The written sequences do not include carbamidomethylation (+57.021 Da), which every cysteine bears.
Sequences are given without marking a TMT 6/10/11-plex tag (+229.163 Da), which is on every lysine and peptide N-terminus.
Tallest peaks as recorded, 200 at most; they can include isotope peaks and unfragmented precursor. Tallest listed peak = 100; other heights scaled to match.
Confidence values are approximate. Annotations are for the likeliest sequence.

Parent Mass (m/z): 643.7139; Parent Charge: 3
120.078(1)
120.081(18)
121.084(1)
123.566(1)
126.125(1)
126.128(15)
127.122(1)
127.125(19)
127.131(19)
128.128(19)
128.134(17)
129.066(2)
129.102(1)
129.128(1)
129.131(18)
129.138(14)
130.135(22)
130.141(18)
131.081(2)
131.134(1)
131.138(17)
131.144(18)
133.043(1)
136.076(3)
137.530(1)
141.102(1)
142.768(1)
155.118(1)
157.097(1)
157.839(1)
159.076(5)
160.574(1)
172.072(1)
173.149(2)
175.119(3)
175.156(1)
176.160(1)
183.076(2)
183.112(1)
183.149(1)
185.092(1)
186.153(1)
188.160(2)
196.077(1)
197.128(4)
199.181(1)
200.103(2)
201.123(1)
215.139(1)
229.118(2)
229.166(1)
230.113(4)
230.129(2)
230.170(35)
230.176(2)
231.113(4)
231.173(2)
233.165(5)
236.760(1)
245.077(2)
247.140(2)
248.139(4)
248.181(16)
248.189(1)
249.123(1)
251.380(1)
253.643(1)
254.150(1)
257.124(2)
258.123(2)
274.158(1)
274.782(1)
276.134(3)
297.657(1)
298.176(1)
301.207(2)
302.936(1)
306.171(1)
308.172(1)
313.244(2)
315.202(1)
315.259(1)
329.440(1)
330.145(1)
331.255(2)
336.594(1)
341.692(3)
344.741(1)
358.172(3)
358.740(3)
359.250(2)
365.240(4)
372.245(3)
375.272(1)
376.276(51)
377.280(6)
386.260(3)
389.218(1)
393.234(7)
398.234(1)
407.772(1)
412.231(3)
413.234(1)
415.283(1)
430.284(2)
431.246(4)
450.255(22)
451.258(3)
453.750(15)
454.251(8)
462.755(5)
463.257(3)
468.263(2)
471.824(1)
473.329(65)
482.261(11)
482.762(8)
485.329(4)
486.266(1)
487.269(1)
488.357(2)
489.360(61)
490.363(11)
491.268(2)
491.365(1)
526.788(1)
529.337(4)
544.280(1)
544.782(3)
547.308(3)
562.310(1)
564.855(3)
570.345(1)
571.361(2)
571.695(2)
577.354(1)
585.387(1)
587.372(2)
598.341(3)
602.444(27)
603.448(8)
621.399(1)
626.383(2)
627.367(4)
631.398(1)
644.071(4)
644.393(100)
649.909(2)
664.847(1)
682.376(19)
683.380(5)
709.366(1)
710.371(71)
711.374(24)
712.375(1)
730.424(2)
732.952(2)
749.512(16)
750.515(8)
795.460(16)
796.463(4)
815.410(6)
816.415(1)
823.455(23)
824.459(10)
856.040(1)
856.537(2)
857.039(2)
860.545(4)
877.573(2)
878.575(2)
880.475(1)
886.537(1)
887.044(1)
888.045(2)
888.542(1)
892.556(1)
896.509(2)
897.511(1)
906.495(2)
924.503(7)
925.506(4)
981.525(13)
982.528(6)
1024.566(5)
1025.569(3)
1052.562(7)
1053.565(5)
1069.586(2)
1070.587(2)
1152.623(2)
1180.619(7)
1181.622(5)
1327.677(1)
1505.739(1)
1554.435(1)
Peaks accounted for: y(1) = 376.276, y(2) = 489.360, y(3) = 602.444, y(4) = 749.512, y(5) = 877.573, b(1) = 393.234, b(2) = 450.255, b(3) = 547.308, b(4) = 710.371, b(5) = 823.455, b(6) = 924.503, b(7) = 981.525, b(8) = 1052.562, b(9) = 1180.619, b(10) = 1327.677, y(1)-NH3 = 359.250, y(5)-NH3 = 860.545, b(6)-H2O = 906.495, a(1) = 365.240, a(4) = 682.376, a(5) = 795.460, a(6) = 896.509, a(8) = 1024.566, a(9) = 1152.623, internal GA = 129.066, internal TG-CO = 131.081, internal TG = 159.076, internal IT-H2O = 197.128, internal AQ = 200.103, internal IT = 215.139, internal TGA = 230.113, internal QF-CO = 248.139, internal GAQ = 257.124, internal QF = 276.134, internal TGAQ = 358.172, internal QFI = 389.218, imm. F = 120.081, imm. Y = 136.076, cleaved tag = 230.170, reporter ion = 126.125, reporter ion = 126.128, reporter ion = 127.122, reporter ion = 127.125, reporter ion = 127.131, reporter ion = 128.128, reporter ion = 128.134, reporter ion = 129.128, reporter ion = 129.131, reporter ion = 129.138, reporter ion = 130.135, reporter ion = 130.141, reporter ion = 131.134, reporter ion = 131.138, reporter ion = 131.144, imm. F+i = 121.084, cleaved tag+i = 231.173, y(1)+i = 377.280, b(2)+i = 451.258, y(2)+i = 490.363, y(2)+2i = 491.365, y(3)+i = 603.448, a(4)+i = 683.380, b(4)+i = 711.374, b(4)+2i = 712.375, y(4)+i = 750.515, a(5)+i = 796.463, b(5)+i = 824.459, y(5)+i = 878.575, a(6)+i = 897.511, b(6)+i = 925.506, b(7)+i = 982.528, a(8)+i = 1025.569, b(8)+i = 1053.565, b(9)+i = 1181.622
Match: YGPYITGAQFILK (prob. 99%)
Formula: C88[13C]8H147N17[15N]2O22 | Calculated monoisotopic mass: 1928.1177 Da | Mass error: +1.1 ppm | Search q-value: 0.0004 | Taxon: Rattus norvegicus | Measured neutral mass: 1928.120 Da

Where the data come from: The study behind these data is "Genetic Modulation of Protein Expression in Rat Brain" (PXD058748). The sample originates from Rattus norvegicus. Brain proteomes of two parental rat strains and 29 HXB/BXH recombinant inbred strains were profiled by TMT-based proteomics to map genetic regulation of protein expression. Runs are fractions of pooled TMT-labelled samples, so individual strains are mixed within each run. Sample conditions: material: whole brain. Enzymatic digestion was performed using trypsin. Spectra were acquired by HCD fragmentation; the instrument was Orbitrap Fusion.